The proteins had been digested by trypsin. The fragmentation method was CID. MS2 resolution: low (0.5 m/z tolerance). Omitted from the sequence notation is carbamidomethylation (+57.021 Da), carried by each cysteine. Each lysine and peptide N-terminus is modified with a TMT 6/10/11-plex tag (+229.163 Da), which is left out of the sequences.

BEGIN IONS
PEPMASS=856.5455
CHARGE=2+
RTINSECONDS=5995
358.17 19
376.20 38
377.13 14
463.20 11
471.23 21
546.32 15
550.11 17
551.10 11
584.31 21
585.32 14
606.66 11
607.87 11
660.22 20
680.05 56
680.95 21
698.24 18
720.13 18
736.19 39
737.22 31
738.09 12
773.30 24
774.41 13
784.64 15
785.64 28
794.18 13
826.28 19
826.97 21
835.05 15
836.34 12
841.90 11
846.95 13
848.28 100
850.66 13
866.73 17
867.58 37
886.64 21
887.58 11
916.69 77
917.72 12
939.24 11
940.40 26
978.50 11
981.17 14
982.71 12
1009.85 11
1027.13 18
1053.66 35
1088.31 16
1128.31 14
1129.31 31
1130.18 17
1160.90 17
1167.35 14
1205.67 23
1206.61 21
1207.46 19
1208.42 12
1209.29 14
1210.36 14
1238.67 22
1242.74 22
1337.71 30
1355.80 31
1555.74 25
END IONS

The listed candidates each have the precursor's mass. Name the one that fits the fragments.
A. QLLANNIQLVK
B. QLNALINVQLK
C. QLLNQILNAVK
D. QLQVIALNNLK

C: QLLNQILNAVK.

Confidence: near certain
Fragment ions:
848.28: precursor-NH3++
376.20: y1+
773.30: y5+
471.23: b2+
584.31: b3+
886.64: y6+
660.22: y4+
358.17: b1+
826.28: b5+
698.24: b4+
546.32: y3+
774.41: y5+ isotope
887.58: y6+ isotope